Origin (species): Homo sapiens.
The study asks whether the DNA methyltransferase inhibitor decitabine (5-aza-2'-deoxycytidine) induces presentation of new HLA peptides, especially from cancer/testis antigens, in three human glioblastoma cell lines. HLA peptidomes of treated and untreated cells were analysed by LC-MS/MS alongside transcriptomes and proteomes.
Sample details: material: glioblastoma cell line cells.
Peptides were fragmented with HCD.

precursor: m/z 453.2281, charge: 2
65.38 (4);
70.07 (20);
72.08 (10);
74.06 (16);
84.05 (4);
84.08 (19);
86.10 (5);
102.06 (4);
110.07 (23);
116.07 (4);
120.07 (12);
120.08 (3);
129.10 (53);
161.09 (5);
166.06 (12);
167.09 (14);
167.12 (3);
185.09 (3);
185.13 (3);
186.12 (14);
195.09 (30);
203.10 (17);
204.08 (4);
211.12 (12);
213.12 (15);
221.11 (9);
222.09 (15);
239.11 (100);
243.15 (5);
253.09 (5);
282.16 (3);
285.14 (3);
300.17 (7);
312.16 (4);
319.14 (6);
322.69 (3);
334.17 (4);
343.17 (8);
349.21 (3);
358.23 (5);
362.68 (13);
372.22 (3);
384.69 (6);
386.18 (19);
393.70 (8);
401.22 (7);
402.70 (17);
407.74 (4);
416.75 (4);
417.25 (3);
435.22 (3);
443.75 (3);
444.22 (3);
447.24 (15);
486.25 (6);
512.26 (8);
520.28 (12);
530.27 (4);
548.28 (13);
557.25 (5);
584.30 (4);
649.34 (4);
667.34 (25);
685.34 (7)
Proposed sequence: THFGGGKTT
Certainty: 0.99
Mods: none | Cleavages seen: 6 of 8 | Source protein: Small ribosomal subunit protein eS24 (RPS24, P62847) | Position in protein: 62-70 | Organism: Homo sapiens | Residues whose order the peaks leave open: none
Fragment ions: {"b2": 239.11, "y7": 667.34, "Imm-H": 110.07, "Imm-K-NH3": 84.08, "b3": 386.18, "y2-H2O": 203.10, "y8^2+": 402.70, "a1": 74.06, "GK internal": 186.12, "y6": 520.28, "a2": 211.12, "y1": 120.07, "y2": 221.11, "b7^2+": 343.17, "b8^2+": 393.70, "b7": 685.34, "GGGK internal": 300.17, "b8-H2O^2+": 384.69, "FGGG internal": 319.14, "b6": 557.25, "GGK internal": 243.15, "y7-H2O": 649.34, "y1-H2O": 102.06, "y7^2+": 334.17, "prec-H2O^2+": 444.22, "Imm-F": 120.08, "y3": 349.21, "HF internal": 285.14}